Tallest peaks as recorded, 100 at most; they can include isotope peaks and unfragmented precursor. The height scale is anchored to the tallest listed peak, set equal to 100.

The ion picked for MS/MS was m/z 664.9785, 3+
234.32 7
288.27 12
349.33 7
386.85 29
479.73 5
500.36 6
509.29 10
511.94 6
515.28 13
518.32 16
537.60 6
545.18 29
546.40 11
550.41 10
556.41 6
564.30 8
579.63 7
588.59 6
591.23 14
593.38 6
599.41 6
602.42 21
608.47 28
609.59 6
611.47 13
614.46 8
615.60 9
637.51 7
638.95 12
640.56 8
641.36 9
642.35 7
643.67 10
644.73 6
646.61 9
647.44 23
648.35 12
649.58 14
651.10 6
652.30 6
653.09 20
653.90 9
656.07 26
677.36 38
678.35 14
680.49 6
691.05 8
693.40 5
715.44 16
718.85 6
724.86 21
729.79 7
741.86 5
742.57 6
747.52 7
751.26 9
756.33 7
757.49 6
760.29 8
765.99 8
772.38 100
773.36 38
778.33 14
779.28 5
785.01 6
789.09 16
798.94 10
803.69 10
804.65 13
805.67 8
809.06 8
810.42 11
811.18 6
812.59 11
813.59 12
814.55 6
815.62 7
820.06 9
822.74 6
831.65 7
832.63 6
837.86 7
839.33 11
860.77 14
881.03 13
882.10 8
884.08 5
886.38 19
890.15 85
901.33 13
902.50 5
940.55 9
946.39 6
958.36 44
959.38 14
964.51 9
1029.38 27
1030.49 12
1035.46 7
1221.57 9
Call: DVTTFLTWAGEPYYDSK [near certain, 99%]
Elemental formula: C93H129N19O30 | Calculated monoisotopic mass: 1991.9153 Da | Precursor mass error: -0.8 ppm | Explained intensity: 49% | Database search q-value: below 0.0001 | Precursor neutral mass: 1991.914 Da | Order taken from the database: D1-V2, P12-K17
Annotation: [(386.85, "y6^2"), (479.73, "y8^2"), (509.29, "b9-18^2"), (515.28, "y9^2"), (518.32, "b9^2"), (564.30, "b5"), (602.42, "b11-18^2"), (608.47, "y10^2"), (611.47, "b11^2"), (677.36, "b6"), (678.35, "b6 isotope"), (715.44, "y12^2"), (760.29, "b7-18"), (772.38, "y6"), (773.36, "y6 isotope"), (778.33, "b7"), (779.28, "b7 isotope"), (789.09, "y13^2"), (839.33, "y14^2"), (890.15, "y15^2"), (901.33, "y7"), (902.50, "y7 isotope"), (946.39, "b8-18"), (958.36, "y8"), (959.38, "y8 isotope"), (964.51, "b8"), (1029.38, "y9"), (1030.49, "y9 isotope"), (1035.46, "b9"), (1221.57, "b11")]

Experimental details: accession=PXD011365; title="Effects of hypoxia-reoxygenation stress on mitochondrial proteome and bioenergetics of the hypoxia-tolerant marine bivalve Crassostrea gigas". Sample origin: Magallana gigas. Sample details: material: gill mitochondria; extract: phosphoprotein-enriched mitochondrial proteins. Proteins were digested with trypsin. Fragment tolerance: 0.5 m/z.